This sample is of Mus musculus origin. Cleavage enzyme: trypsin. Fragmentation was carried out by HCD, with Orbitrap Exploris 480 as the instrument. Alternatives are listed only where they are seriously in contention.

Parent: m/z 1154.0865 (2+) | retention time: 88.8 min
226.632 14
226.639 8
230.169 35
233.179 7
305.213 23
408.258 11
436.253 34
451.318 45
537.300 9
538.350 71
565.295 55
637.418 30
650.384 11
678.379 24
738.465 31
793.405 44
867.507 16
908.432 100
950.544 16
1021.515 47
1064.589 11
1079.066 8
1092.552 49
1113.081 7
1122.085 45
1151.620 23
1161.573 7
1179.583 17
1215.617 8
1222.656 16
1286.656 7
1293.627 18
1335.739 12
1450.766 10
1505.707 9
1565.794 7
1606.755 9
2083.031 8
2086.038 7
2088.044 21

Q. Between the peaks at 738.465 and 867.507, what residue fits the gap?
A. gap=129.042; residue=glutamate (E); residue mass=129.043

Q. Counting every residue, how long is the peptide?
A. The peptide has 15 residues.

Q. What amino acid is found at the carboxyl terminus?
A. It is lysine (K).

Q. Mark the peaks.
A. y1+ +K[TMTpro] = 451.318 | y2+ +S = 538.350 | y3+ +V = 637.418 | y4+ +T = 738.465 | y5+ +E = 867.507 | y8+ +SNM[Oxidation] = 1215.617 | y9+ +A = 1286.656 | b1+ +[TMTpro]-M = 436.253 | b2+ +E = 565.295 | b3+ +I = 678.379 | b4+ +D = 793.405 | b5+ +D = 908.432 | b6+ +L = 1021.515 | b7+ +A = 1092.552 | b8+ +S = 1179.583 | b9+ +N = 1293.627 | y6-CH4SO+ = 950.544 | y7-CH4SO+ = 1064.589 | y8-CH4SO+ = 1151.620 | y9-CH4SO+ = 1222.656 | y10-CH4SO+ = 1335.739 | y11-CH4SO+ = 1450.766 | y12-CH4SO+ = 1565.794 | b8-H2O+ = 1161.573 | b11-CH4SO+ = 1505.707 | b12-CH4SO+ = 1606.755 | a1+ = 408.258 | a2+ = 537.300 | a3+ = 650.384 | precursor-CH4SO++ = 1122.085 | whole tag = 305.213

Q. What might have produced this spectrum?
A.
1. [TMTpro]-MEIDDLASNM[Oxidation]ETVSK[TMTpro] (99%)

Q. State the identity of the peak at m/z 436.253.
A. m/z 436.253 is due to b1+, that is, the first residue (M), charge 1+.

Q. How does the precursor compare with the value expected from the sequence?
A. The expected m/z is 1154.0888, making the error -2.0 ppm.

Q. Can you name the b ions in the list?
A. b1, b2, b3, b4, b5, b6, b7, b8 and b9.